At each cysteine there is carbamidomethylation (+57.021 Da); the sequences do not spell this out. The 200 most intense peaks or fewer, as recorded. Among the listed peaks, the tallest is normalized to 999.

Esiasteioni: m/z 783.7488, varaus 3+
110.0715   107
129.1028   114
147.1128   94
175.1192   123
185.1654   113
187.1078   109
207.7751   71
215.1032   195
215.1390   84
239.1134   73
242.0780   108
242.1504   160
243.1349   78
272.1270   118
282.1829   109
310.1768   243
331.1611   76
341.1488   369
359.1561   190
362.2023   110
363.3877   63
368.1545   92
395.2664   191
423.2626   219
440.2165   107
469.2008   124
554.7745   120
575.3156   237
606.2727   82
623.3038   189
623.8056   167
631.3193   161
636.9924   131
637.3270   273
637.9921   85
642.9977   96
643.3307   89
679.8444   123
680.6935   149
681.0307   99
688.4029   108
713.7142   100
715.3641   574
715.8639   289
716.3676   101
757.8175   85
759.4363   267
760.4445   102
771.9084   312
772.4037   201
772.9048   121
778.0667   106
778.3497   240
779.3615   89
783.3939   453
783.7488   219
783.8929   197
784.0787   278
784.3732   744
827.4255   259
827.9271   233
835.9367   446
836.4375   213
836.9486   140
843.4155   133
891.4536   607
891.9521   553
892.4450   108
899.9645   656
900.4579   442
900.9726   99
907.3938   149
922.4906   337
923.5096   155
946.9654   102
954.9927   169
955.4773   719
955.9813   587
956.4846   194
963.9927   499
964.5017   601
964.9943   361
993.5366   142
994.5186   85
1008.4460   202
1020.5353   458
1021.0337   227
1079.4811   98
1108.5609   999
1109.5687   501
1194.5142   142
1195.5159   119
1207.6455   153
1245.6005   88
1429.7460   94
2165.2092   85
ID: (pyro)-QVVIQQQIAIHHQQQFQHR
Probability: 99%
PTMs: cyclisation to pyroglutamate on the N-terminus
Precursor mass error: -0.2 ppm
Intensity explained: 49%
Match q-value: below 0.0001
Species: Homo sapiens
Observed mass: 2348.225 Da
Order not fixed by the main ion series: Q1-V2, I8-A9, H12-Q13, Q15-H18
Peak identities: y1+ +R = 175.1192 | y5+ = 715.3641 | y6+ +Q = 843.4155 | y8++ +HQ = 554.7745 | y9+ +H = 1245.6005 | y9++ = 623.3038 | y10++ +I = 679.8444 | y12++ +IA = 771.9084 | y13++ +Q = 835.9367 | y14++ +Q = 899.9645 | y15++ +Q = 963.9927 | y16++ +I = 1020.5353 | y16+++ = 680.6935 | y17+++ +V = 713.7142 | b3+ +(pyro)-QVV = 310.1768 | b4+ +I = 423.2626 | y13-NH3++ = 827.4255 | y14-NH3++ = 891.4536 | y15-NH3++ = 955.4773 | a3+ = 282.1829 | a4+ = 395.2664 | p+++ = 783.7488 | int. IQ = 242.1504 | Imm-H = 110.0715 | y9++ iso1 = 623.8056 | y16+++ iso1 = 681.0307 | y5+ iso1 = 716.3676 | y12++ iso1 = 772.4037 | y12++ iso2 = 772.9048 | p+++ iso1 = 784.0787 | y13-NH3++ iso1 = 827.9271 | y13++ iso1 = 836.4375 | y14-NH3++ iso1 = 891.9521 | y15-NH3++ iso1 = 955.9813 | y15-NH3++ iso2 = 956.4846 | y15++ iso1 = 964.5017 | y16++ iso1 = 1021.0337

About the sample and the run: Taxonomy: Homo sapiens. Enzymatic digestion was performed using trypsin. Instrument used: Q Exactive Plus. Fragmentation used: HCD.